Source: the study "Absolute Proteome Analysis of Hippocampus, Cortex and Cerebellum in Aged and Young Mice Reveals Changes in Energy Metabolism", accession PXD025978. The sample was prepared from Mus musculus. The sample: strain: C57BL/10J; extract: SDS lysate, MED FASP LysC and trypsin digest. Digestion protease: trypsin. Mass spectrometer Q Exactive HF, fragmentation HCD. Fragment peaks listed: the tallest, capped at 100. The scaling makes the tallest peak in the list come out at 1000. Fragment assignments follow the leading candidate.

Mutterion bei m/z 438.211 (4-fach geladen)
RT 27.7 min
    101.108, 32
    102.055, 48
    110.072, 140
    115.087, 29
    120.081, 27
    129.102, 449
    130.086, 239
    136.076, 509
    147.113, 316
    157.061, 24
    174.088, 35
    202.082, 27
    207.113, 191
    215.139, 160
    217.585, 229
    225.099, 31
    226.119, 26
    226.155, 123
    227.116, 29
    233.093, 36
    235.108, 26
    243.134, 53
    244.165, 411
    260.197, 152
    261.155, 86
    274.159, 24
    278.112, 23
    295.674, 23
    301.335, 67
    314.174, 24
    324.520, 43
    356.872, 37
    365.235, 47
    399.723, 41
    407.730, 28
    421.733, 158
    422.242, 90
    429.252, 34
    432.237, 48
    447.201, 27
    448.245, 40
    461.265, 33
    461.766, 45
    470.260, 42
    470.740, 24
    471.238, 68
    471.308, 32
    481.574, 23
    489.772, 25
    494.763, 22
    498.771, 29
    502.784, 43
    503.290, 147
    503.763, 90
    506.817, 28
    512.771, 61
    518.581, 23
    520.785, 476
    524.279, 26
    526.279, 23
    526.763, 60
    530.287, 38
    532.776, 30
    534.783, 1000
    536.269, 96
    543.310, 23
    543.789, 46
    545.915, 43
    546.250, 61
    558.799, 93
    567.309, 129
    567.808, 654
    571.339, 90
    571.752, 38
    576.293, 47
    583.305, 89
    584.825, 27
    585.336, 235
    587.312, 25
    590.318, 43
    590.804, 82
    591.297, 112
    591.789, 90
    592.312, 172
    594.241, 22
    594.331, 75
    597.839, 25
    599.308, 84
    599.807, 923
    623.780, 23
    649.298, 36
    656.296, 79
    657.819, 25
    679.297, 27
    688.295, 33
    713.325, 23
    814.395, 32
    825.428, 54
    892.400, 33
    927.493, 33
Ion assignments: 101.11 = imm. K; 110.07 = imm. H; 129.10 = y1-H2O; 130.09 = y1-NH3; 136.08 = imm. Y; 147.11 = y1; 207.11 = a2; 235.11 = b2; 243.13 = y6+++; 260.20 = y2; 503.29 = y4; 532.78 = y9++; 571.75 = b10-H2O++; 576.29 = y10++; 590.32 = y5; 657.82 = y11++; 679.30 = b12-H2O++; 688.30 = b12++; 814.40 = y7; 927.49 = y8
Putative peptide: AYNSYSHLSHSQDIK, 99%
Modified residues: none
Formula: C76H112N22O26
Cleavages seen: 12 of 14
Protein: Transcription factor 20 (Tcf20, Q9EPQ8)
Residues: 1323-1337
Residues whose order the peaks leave open: A1-Y2, N3-S4